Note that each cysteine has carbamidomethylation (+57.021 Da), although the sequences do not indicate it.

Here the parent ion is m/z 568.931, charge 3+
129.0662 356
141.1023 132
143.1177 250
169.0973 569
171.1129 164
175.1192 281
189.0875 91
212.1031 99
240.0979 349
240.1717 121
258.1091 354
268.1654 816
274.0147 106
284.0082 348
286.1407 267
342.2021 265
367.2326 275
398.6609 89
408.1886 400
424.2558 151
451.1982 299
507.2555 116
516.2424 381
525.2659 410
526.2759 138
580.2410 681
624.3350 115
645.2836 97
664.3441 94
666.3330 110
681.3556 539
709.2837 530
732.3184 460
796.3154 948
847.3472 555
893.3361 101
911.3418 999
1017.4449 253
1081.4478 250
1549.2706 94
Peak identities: 175.1192 [y1], 451.1982 [y3], 580.2410 [y4], 709.2837 [y5], 796.3154 [y6], 398.6609 [y6++], 911.3418 [y7], 1081.4478 [y9], 258.1091 [b2], 525.2659 [b5], 624.3350 [b6], 681.3556 [b7], 516.2424 [y4-CH4SO], 645.2836 [y5-CH4SO], 732.3184 [y6-CH4SO], 847.3472 [y7-CH4SO], 893.3361 [y7-H2O], 1017.4449 [y9-CH4SO], 240.0979 [b2-H2O], 408.1886 [b4-H2O], 507.2555 [b5-H2O], 141.1023 [internal PA-CO], 143.1177 [internal AV-CO], 169.0973 [internal PA], 171.1129 [internal AV], 268.1654 [internal PAV], 286.1407 [internal GLD], 367.2326 [internal PAVV], 424.2558 [internal PAVVG]
Top hit: EQPAVVGLDSEEM(ox)ER (0.99)
Intensity explained: 86% | Cleavages seen: 10 of 14 | Protein: mRNA-decapping enzyme 1A (DCP1A, Q9NPI6) | Position in protein: 230-244 | Taxon: Homo sapiens | Residues the ladder does not order: E1-Q2, P3-V5, M13-E14

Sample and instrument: The sample was sourced from Homo sapiens. Cleavage enzyme: trypsin. Fragmentation method: HCD.